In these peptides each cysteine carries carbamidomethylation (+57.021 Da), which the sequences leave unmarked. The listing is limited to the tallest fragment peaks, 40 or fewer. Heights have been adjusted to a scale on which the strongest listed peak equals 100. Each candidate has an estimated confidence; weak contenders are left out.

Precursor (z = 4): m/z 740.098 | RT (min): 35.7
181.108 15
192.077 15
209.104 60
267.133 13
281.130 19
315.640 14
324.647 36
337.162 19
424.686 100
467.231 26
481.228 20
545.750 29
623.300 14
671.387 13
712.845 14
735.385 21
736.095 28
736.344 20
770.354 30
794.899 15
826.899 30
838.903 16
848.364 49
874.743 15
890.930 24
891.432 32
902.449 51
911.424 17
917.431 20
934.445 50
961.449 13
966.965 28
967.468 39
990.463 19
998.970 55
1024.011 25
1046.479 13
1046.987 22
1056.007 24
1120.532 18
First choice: AHQSHSAEIESQIDRICEMGEVM(+15.99)RK
Posterior probability: 0.90
Other candidates: AHQSHSAEIESQIDRICEM(+15.99)GEVMRK (0.05)
Localization is not certain.
Elemental formula: C119H197N39O43S3
Protein match: Suppressor of IKBKE 1 (SIKE1, Q9BRV8)
Protein positions: 130-154
Protein's organism: Homo sapiens
Assigned peaks, taking the likeliest candidate: 181.108 a(2); 209.104 b(2); 281.130 b(5)^2; 315.640 b(6)-H2O^2; 324.647 b(6)^2; 337.162 b(3); 424.686 b(8)^2; 481.228 b(9)^2; 545.750 b(10)^2; 623.300 y(15)^3; 671.387 y(6)-CH4SO; 712.845 y(11)^2; 735.385 y(6); 770.354 y(12)^2; 794.899 y(13)-CH4SO^2; 826.899 y(13)^2; 848.364 b(8); 890.930 y(14)^2; 891.432 y(14)^2 iso1; 902.449 y(15)-CH4SO^2; 934.445 y(15)^2; 961.449 b(9); 966.965 y(16)-CH4SO^2; 967.468 y(16)-CH4SO^2 iso1; 998.970 y(16)^2; 1046.479 b(18)^2; 1046.987 y(17)-NH3^2

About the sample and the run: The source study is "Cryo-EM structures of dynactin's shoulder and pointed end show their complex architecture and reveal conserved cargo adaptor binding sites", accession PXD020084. The sample analysed here came from Homo sapiens. Sample details: run type: fraction series; material: purified dynactin complex from brain; treatment: BS3 crosslinking; dose: 1.5 mM BS3; time: 2 hours crosslinking at 4 °C; extract: strong cation exchange crosslink enrichment; fraction: SCX fractions 24-27. Proteins were digested with trypsin. Instrument for these spectra: Orbitrap Fusion Lumos.